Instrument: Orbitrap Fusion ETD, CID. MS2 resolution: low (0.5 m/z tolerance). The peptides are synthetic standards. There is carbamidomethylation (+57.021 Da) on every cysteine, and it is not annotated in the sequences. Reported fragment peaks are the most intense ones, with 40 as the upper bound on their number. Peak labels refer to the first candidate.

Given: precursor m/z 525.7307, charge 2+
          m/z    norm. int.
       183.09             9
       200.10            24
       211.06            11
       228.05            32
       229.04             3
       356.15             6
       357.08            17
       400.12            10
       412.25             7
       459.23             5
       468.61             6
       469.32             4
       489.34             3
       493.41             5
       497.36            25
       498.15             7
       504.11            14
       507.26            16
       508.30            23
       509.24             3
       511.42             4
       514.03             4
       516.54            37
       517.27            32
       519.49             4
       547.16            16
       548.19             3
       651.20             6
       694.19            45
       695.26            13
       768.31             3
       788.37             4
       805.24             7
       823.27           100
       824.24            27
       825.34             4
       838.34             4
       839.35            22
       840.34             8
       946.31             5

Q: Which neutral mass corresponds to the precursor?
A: It is 1049.447 Da, since (m/z − 1.00728) × 2 gives that value.

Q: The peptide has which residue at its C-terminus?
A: It is aspartate (D).

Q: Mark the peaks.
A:
400.12: y3
547.16: y4
694.19: y5
823.27: y6
412.25: y6^2
468.61: y7^2
228.05: b2
357.08: b3
504.11: b4
651.20: b5
788.37: b6
805.24: y6-H2O
211.06: b2-NH3
200.10: a2
516.54: precursor-H2O^2
548.19: y4 iso1
695.26: y5 iso1
824.24: y6 iso1

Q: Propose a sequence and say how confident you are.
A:
* NLEFFHED | 99%